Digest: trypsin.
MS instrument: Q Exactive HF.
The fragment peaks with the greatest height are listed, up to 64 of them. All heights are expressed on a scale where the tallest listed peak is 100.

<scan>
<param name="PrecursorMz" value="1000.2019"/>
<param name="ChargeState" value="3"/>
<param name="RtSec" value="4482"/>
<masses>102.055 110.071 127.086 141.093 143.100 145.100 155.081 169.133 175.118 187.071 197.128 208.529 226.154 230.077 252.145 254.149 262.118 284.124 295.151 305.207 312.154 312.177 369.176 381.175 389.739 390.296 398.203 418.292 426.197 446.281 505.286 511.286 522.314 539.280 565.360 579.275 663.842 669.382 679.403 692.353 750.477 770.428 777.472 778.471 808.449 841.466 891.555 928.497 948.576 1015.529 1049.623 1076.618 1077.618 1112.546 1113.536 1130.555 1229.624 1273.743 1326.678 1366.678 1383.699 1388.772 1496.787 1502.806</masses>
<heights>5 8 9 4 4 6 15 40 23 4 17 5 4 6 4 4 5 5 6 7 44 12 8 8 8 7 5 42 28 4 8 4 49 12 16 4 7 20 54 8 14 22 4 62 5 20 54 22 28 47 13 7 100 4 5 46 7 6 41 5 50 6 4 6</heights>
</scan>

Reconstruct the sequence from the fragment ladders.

Since the precursor at m/z 1000.2019 has charge 3+, its neutral mass is 2997.584 Da.

The y series goes from the C-terminus, and its starting value is water plus a proton (19.018):
y1 175.118: +156.100 = R
y2 312.177: +137.059 = H
y4 522.314: +210.137 = maybe L/I + P; order not shown
y5 669.382: +147.068 = F
y6 770.428: +101.046 = T
y7 841.466: +71.038 = A
y8 928.497: +87.031 = S
y9 1015.529: +87.032 = S
y10 1130.555: +115.026 = D
y11 1229.624: +99.069 = V
y12 1326.678: +97.054 = P
y13 1383.699: +57.021 = G
y14 1496.787: +113.088 = L/I
Remaining mass between the last y ion and MH+: 1501.80 = an open gap

b fragments, read from the N-terminus, starting with one proton (1.007):
b1 418.292: +417.285 = L/I with the terminal +304.21
b2 565.360: +147.068 = F
b3 679.403: +114.043 = N
b4 778.471: +99.068 = V
b5 891.555: +113.084 = L/I
b6 948.576: +57.021 = G
b7 1077.618: +129.042 = E
b9 1273.743: +196.125 = maybe P + V; order not shown
b10 1388.772: +115.029 = D
b11 1502.806: +114.034 = N

These steps get as far as (+304.21)-LFNVLGE<gap 196.125>DNLGPVDSSATF<gap 210.137>HR, leaving the gaps open. Leu and Ile weigh the same, so both are written L.

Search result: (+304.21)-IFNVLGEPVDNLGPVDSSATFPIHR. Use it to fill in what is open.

- PV: calculated 196.121, observed 196.125
- PI: calculated 210.137, observed 210.137
Peptide mass: 2997.587 Da (calculated).

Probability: 99%
Annotation: 102.055 = Imm-E, 110.071 = Imm-H, 127.086 = GP-CO internal, 155.081 = GP internal, 169.133 = PV-CO internal, 175.118 = y1, 187.071 = GE internal, 197.128 = PV internal, 230.077 = DN internal, 254.149 = GPV internal, 262.118 = FN internal, 284.124 = GEP internal, 295.151 = y2-NH3, 312.154 = PVD internal, 312.177 = y2, 369.176 = GPVD internal, 390.296 = a1, 418.292 = b1, 426.197 = PVDN internal, 505.286 = y4-NH3, 522.314 = y4, 539.280 = PVDNL internal, 565.360 = b2, 663.842 = y12²⁺, 669.382 = y5, 679.403 = b3, 692.353 = y13²⁺, 750.477 = a4, 770.428 = y6, 778.471 = b4, 841.466 = y7, 891.555 = b5, 928.497 = y8, 948.576 = b6, 1015.529 = y9, 1049.623 = a7, 1077.618 = b7, 1112.546 = y10-H2O, 1113.536 = y10-NH3, 1130.555 = y10, 1229.624 = y11, 1273.743 = b9, 1326.678 = y12, 1366.678 = y13-NH3, 1383.699 = y13, 1388.772 = b10, 1496.787 = y14, 1502.806 = b11